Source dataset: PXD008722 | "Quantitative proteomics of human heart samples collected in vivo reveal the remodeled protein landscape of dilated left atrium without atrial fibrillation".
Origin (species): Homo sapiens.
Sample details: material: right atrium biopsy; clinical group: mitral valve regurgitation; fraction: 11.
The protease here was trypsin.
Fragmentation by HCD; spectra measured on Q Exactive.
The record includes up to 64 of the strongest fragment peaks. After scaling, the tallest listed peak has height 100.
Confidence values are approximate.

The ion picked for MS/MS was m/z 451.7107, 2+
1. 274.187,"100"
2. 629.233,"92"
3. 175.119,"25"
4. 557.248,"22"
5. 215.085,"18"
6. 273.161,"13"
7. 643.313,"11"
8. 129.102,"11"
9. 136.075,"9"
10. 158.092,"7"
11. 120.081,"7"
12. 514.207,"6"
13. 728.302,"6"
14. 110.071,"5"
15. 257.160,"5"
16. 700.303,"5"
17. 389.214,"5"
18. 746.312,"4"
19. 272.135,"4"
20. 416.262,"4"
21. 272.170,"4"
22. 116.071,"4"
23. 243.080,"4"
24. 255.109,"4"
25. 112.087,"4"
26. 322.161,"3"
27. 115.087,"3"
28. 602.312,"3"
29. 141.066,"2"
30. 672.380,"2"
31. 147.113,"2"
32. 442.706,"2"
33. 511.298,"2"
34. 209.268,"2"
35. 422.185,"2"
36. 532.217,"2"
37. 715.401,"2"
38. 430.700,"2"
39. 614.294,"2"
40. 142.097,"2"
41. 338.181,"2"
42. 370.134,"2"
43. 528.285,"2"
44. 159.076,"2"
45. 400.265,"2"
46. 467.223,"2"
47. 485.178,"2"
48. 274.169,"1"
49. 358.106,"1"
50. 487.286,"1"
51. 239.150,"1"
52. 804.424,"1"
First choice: C[+39.9949]VDRDVR (75%) or anything else (25%)
Neutral mass: 901.407 Da
Marked peaks:
1. 274.187,"100" <y2+>
2. 629.233,"92" <b5+>
3. 175.119,"25" <y1+>
4. 557.248,"22" <?>
5. 215.085,"18" <a2+>
6. 273.161,"13" <y4++>
7. 643.313,"11" <y5-NH3+>
8. 129.102,"11" <?>
9. 136.075,"9" <?>
10. 158.092,"7" <y1-NH3+>
11. 120.081,"7" <?>
12. 514.207,"6" <b4+>
13. 728.302,"6" <b6+>
14. 110.071,"5" <?>
15. 257.160,"5" <y2-NH3+>
16. 700.303,"5" <a6+>
17. 389.214,"5" <y3+>
18. 746.312,"4" <?>
19. 272.135,"4" <int DR>
20. 416.262,"4" <?>
21. 272.170,"4" <?>
22. 116.071,"4" <?>
23. 243.080,"4" <b2+>
24. 255.109,"4" <?>
25. 112.087,"4" <imm R-NH3>
26. 322.161,"3" <y5-NH3++>
27. 115.087,"3" <?>
28. 602.312,"3" <?>
29. 141.066,"2" <?>
30. 672.380,"2" <?>
31. 147.113,"2" <?>
32. 442.706,"2" <p-H2O++>
33. 511.298,"2" <?>
34. 209.268,"2" <?>
35. 422.185,"2" <?>
36. 532.217,"2" <?>
37. 715.401,"2" <?>
38. 430.700,"2" <?>
39. 614.294,"2" <?>
40. 142.097,"2" <?>
41. 338.181,"2" <?>
42. 370.134,"2" <?>
43. 528.285,"2" <y4-NH3+>
44. 159.076,"2" <?>
45. 400.265,"2" <?>
46. 467.223,"2" <?>
47. 485.178,"2" <?>
48. 274.169,"1" <?>
49. 358.106,"1" <b3+>
50. 487.286,"1" <?>
51. 239.150,"1" <?>
52. 804.424,"1" <?>